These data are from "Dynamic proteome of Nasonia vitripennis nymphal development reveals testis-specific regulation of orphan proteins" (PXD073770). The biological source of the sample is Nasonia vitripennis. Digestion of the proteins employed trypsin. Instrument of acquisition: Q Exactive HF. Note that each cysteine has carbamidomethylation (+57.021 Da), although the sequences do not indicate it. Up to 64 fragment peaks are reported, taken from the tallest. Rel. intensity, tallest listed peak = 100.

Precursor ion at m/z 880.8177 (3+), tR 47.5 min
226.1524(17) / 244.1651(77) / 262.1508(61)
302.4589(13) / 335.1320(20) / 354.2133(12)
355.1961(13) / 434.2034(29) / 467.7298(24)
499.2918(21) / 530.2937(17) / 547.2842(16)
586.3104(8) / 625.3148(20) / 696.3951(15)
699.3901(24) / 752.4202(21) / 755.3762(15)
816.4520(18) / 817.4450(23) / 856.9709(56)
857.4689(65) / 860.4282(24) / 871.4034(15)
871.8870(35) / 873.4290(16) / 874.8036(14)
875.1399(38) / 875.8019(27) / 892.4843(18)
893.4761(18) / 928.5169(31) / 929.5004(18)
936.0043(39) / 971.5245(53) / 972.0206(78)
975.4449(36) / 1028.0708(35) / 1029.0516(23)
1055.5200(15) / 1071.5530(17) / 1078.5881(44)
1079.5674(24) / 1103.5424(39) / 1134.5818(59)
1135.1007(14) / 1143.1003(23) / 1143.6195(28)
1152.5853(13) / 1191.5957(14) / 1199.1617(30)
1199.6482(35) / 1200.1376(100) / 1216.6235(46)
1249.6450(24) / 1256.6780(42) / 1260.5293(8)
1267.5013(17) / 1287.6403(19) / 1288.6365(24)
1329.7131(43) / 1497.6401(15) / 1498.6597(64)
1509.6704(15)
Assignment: KINETLASAPPRLPPPVEETQQPK
Match probability: 0.99
Molecular formula: C117H194N32O37
Calculated mass: 2639.4283 Da
Bond coverage: 14 of 23
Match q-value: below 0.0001
Precursor neutral mass: 2639.431 Da
Ions assigned:
| m/z | ion |
|---|---|
| 226.1524 | y2-H2O |
| 244.1651 | y2 |
| 354.2133 | y3-H2O |
| 355.1961 | y3-NH3 |
| 586.3104 | b5 |
| 625.3148 | y11 2+ |
| 696.3951 | b13 2+ |
| 699.3901 | b6 |
| 752.4202 | b7-H2O |
| 856.9709 | y15 2+ |
| 857.4689 | b8 |
| 874.8036 | precursor-H2O 3+ |
| 875.1399 | precursor-NH3 3+ |
| 892.4843 | y16 2+ |
| 928.5169 | b9 |
| 936.0043 | y17 2+ |
| 971.5245 | y18 2+ |
| 972.0206 | y18 2+ isotope |
| 1028.0708 | y19 2+ |
| 1055.5200 | y9 |
| 1078.5881 | y20 2+ |
| 1134.5818 | y10-H2O |
| 1135.1007 | b21 2+ |
| 1143.1003 | y21 2+ |
| 1152.5853 | y10 |
| 1191.5957 | y22-NH3 2+ |
| 1199.1617 | b22 2+ |
| 1200.1376 | y22 2+ |
| 1249.6450 | y11 |
| 1256.6780 | y23 2+ |